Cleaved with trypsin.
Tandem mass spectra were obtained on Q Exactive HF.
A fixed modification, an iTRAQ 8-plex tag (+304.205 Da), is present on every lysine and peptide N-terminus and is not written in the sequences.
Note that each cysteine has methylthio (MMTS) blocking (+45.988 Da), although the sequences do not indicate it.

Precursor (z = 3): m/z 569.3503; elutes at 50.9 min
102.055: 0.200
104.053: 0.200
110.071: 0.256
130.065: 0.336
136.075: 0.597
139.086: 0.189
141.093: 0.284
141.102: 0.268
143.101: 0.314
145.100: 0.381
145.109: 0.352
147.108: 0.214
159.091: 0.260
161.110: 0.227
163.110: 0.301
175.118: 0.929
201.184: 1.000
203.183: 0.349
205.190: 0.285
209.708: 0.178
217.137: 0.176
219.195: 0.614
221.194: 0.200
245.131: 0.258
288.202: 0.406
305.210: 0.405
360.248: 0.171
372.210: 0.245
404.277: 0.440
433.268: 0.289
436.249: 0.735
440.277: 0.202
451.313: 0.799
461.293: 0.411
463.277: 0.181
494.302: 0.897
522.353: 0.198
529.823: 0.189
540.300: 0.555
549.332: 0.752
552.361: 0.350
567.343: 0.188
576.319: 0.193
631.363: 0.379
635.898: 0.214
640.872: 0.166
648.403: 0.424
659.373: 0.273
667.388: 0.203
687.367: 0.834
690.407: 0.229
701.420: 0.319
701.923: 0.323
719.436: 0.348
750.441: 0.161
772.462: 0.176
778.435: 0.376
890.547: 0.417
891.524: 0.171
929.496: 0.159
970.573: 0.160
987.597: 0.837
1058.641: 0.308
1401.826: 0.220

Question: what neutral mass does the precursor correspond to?
1705.029 Da = 3 × (m/z − 1.00728).

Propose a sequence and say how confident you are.
- MLVAPPWKR [0.99]

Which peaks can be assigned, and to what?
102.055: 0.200 n/a
104.053: 0.200 imm(M)
110.071: 0.256 n/a
130.065: 0.336 n/a
136.075: 0.597 n/a
139.086: 0.189 n/a
141.093: 0.284 n/a
141.102: 0.268 n/a
143.101: 0.314 n/a
145.100: 0.381 n/a
145.109: 0.352 n/a
147.108: 0.214 n/a
159.091: 0.260 imm(W)
161.110: 0.227 n/a
163.110: 0.301 n/a
175.118: 0.929 y1
201.184: 1.000 n/a
203.183: 0.349 n/a
205.190: 0.285 n/a
209.708: 0.178 n/a
217.137: 0.176 n/a
219.195: 0.614 n/a
221.194: 0.200 n/a
245.131: 0.258 n/a
288.202: 0.406 n/a
305.210: 0.405 tag ion
360.248: 0.171 n/a
372.210: 0.245 n/a
404.277: 0.440 n/a
433.268: 0.289 n/a
436.249: 0.735 b1
440.277: 0.202 n/a
451.313: 0.799 n/a
461.293: 0.411 n/a
463.277: 0.181 n/a
494.302: 0.897 y5 2+
522.353: 0.198 n/a
529.823: 0.189 y6 2+
540.300: 0.555 n/a
549.332: 0.752 b2
552.361: 0.350 n/a
567.343: 0.188 n/a
576.319: 0.193 n/a
631.363: 0.379 n/a
635.898: 0.214 y8 2+
640.872: 0.166 n/a
648.403: 0.424 b3
659.373: 0.273 n/a
667.388: 0.203 n/a
687.367: 0.834 n/a
690.407: 0.229 n/a
701.420: 0.319 b4-H2O
701.923: 0.323 n/a
719.436: 0.348 b4
750.441: 0.161 n/a
772.462: 0.176 n/a
778.435: 0.376 n/a
890.547: 0.417 y4
891.524: 0.171 n/a
929.496: 0.159 n/a
970.573: 0.160 y5-NH3
987.597: 0.837 y5
1058.641: 0.308 y6
1401.826: 0.220 n/a

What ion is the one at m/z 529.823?
m/z 529.823, ion y6 2+, the last 6 residues (APPWKR), charge 2+.

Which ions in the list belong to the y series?
y1, y4, y5, y6 and y8.

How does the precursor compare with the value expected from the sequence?
Calc. m/z 569.3514, error -1.9 ppm.

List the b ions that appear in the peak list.
b1, b2, b3 and b4.